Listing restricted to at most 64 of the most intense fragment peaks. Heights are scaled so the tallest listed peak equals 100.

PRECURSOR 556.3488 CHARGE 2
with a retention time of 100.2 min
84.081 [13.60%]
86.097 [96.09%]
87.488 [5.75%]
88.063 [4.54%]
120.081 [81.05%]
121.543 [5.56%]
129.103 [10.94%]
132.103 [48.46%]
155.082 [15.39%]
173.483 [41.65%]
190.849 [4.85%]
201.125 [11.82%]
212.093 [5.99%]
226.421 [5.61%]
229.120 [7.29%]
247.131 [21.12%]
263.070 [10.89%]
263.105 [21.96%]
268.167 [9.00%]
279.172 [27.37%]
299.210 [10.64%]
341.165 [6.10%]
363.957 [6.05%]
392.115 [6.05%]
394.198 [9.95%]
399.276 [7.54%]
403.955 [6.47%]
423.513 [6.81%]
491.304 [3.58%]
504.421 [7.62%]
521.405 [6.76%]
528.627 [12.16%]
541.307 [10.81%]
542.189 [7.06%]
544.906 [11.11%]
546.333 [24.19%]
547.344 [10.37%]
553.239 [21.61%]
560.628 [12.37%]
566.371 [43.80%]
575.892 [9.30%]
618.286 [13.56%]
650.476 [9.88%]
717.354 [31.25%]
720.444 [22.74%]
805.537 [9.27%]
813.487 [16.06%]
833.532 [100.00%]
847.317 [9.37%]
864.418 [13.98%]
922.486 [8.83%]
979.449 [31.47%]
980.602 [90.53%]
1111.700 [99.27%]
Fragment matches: 84.081 = immonium K-NH3, 86.097 = immonium L/I, 120.081 = immonium F, 132.103 = y1, 155.082 = internal PG, 268.167 = internal GLP, 279.172 = y2, 299.210 = b3, 546.333 = y5, 547.344 = parent-H2O++, 566.371 = b6, 720.444 = b8, 805.537 = a9, 813.487 = y8, 833.532 = b9, 980.602 = b10, 1111.700 = parent
Assignment: KGLPGLPGLFI
Certainty: 0.99
Calculated mass: 1110.6801 Da
Precursor error: +2.6 ppm
Explained intensity: 63%
Bond coverage: 5 of 10
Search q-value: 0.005
Order not shown by the fragments: K1-L3, P4-L6, P7-G8

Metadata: Sample source (organism): Homo sapiens. Conditions of this sample: run type: fraction series; strain: SK-N-MC expressing HLA-A*02:01; material: cells; health: Ewing sarcoma; treatment: untreated; extract: HLA class I peptides (bb7.2 immunoprecipitation); fraction: 9. Undigested sample; no protease applied. The instrument in this experiment was Orbitrap Fusion.